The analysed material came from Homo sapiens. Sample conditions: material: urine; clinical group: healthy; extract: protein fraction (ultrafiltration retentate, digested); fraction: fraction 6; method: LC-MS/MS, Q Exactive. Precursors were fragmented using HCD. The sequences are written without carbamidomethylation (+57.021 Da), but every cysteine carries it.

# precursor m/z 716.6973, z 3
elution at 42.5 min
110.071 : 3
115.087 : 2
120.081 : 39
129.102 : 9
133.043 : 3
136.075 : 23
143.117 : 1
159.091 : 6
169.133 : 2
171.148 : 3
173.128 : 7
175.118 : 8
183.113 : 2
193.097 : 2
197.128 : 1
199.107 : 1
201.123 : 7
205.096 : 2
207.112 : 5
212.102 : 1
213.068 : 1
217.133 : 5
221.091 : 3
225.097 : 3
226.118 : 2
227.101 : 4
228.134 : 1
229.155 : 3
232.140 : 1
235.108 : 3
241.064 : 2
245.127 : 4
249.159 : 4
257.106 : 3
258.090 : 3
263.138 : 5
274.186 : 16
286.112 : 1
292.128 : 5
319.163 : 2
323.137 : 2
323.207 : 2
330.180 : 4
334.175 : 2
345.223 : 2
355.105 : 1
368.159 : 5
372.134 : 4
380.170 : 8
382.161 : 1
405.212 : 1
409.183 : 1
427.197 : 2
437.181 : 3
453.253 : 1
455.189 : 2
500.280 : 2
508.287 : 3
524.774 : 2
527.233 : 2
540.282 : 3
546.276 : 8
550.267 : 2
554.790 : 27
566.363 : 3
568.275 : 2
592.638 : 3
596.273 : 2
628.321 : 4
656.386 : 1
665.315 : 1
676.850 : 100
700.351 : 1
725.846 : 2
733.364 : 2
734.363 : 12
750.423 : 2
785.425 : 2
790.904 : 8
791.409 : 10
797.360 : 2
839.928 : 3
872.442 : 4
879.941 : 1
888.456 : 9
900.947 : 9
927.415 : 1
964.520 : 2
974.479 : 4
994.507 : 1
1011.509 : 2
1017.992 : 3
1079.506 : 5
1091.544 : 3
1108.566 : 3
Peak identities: 676.850 = y11++ | 120.081 = immonium F | 554.790 = y9++ | 136.075 = immonium Y | 274.186 = y2+ | 734.363 = y12++ | 791.409 = y13++ isotope | 900.947 = y15++ | 175.118 = y1+ | 790.904 = y13++ | 546.276 = y9-NH3++ | 201.123 = b2+ | 173.128 = a2+ | 292.128 = SFG internal | 217.133 = PF-CO internal | 207.112 = SF-CO internal | 368.159 = FGY internal | 872.442 = y14++ | 245.127 = PF internal | 628.321 = y10++ | 330.180 = b3-H2O+ | 227.101 = PE internal | 974.479 = y16++ | 540.282 = a5+ | 1017.992 = y17++ | 235.108 = SF internal | 221.091 = GY internal | 1091.544 = y9-NH3+ | 1108.566 = y9+ | 334.175 = GYL internal | 725.846 = y12-NH3++ | 568.275 = b5+ | 550.267 = b5-H2O+ | 183.113 = b2-H2O+ | 500.280 = y4+ | 193.097 = GY-CO internal | 205.096 = FG internal | 785.425 = y6+ | 455.189 = SFGY internal | 656.386 = y5+ | 199.107 = PE-CO internal | 405.212 = b4+
Candidates:
#1 LSFGYLDPFPPEERPEVR, 0.99
Modified residues: none; Share of listed intensity explained: 72%; Protein match: Contactin-1 (CNTN1, Q12860); Precursor neutral mass: 2147.070 Da